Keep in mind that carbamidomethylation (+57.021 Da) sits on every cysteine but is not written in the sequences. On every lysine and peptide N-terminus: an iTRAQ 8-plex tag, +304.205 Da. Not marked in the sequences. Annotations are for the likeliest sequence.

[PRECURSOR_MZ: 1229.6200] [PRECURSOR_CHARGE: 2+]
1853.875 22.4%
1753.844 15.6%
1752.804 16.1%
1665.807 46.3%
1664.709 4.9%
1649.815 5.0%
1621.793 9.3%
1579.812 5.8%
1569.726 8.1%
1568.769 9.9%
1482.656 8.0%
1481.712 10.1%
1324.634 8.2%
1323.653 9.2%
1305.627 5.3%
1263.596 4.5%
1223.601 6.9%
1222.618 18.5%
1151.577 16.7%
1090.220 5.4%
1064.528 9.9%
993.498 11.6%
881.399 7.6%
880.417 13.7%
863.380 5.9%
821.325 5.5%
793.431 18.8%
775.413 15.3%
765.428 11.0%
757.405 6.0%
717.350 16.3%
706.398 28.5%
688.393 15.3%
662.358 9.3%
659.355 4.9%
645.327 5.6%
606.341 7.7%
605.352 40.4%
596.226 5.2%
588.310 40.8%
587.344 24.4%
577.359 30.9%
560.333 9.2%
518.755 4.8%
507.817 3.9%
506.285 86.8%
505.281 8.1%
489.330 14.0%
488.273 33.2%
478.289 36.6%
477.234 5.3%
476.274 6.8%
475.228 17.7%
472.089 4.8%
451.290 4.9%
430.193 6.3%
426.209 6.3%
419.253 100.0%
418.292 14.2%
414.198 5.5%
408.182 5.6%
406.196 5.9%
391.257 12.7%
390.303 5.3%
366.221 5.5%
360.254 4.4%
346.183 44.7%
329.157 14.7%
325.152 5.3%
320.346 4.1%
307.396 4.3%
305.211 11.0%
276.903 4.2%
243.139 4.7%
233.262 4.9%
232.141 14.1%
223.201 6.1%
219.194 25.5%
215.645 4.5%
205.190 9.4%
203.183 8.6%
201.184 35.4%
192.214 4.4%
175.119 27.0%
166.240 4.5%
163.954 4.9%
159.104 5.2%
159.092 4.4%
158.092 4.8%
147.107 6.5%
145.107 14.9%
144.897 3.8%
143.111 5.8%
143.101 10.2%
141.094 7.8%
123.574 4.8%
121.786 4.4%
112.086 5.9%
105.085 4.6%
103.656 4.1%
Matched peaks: 175.119 is y1 | 232.141 is y2 | 346.183 is y3 | 475.228 is y4 | 588.310 is y5 | 717.350 is y6 | 880.417 is y7 | 993.498 is y8 | 1064.528 is y9 | 1151.577 is y10 | 1222.618 is y11 | 1323.653 is y12 | 1481.712 is y14 | 1568.769 is y15 | 1665.807 is y16 | 1853.875 is y18 | 419.253 is b1 | 506.285 is b2 | 605.352 is b3 | 706.398 is b4 | 793.431 is b5 | 158.092 is y1-NH3 | 329.157 is y3-NH3 | 863.380 is y7-NH3 | 1305.627 is y12-H2O | 488.273 is b2-H2O | 587.344 is b3-H2O | 688.393 is b4-H2O | 775.413 is b5-H2O | 391.257 is a1 | 478.289 is a2 | 577.359 is a3 | 406.196 is LYE internal | 414.198 is LENG internal | 477.234 is ALYE internal | 112.086 is immonium R-NH3 | 305.211 is whole tag
Peptide matches:
1. NSVTSPSGTTASALYELENGR: 0.99
PTMs: only the fixed ones; Calculated mass: 2457.2290 Da; Explained intensity: 64%; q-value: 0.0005; From protein: Pyrroline-5-carboxylate reductase (PHATRDRAFT_16375, B7GCG6); Taxon: Phaeodactylum tricornutum; Precursor neutral mass: 2457.225 Da; Order taken from the database: G8-T9

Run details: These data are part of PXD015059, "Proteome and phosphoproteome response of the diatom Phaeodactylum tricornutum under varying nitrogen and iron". Biological source: Phaeodactylum tricornutum. Protease used: trypsin. The instrument was LTQ Orbitrap Velos.